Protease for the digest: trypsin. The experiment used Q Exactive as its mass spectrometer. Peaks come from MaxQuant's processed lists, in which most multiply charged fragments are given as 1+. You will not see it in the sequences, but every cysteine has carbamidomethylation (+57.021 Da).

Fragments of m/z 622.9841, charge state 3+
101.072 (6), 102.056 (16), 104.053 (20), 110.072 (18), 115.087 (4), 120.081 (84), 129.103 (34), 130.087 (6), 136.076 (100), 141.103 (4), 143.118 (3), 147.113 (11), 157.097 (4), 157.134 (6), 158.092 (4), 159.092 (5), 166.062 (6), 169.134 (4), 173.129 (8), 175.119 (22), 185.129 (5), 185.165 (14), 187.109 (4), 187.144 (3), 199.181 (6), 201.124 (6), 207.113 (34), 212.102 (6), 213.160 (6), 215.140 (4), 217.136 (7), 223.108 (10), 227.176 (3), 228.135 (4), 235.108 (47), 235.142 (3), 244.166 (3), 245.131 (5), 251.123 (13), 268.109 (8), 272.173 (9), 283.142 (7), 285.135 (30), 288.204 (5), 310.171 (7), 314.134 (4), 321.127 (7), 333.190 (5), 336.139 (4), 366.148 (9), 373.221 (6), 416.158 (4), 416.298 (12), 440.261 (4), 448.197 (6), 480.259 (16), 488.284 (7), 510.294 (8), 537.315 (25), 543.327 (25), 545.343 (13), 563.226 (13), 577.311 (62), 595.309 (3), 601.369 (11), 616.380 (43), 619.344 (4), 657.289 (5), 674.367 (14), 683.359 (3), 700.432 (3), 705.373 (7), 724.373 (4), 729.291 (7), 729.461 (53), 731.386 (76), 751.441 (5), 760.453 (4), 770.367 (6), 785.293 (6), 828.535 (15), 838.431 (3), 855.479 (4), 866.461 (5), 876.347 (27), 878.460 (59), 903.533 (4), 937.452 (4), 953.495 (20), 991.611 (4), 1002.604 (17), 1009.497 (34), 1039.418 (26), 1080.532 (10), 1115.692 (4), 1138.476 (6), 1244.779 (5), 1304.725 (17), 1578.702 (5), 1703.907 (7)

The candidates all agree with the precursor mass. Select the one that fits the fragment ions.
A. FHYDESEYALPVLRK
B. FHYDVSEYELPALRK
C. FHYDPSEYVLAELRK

Option C, FHYDPSEYVLAELRK. In terms of matched b and y ions, the counts are 6 for A, 6 for B and 14 for C.

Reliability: 99%
Fragment annotation:
- y1, 147.113
- y3, 416.298
- y4, 545.343
- y5, 616.380
- y6, 729.461
- y7, 828.535
- y8, 991.611
- y11, 1304.725
- b2, 285.135
- b3, 448.197
- b4, 563.226
- b7, 876.347
- b8, 1039.418
- b9, 1138.476
- y1-H2O, 129.103
- y1-NH3, 130.087
- b6-H2O, 729.291
- internal PSE, 314.134
- internal HYD, 416.158
- immonium E, 102.056
- immonium H, 110.072
- immonium F, 120.081
- immonium Y, 136.076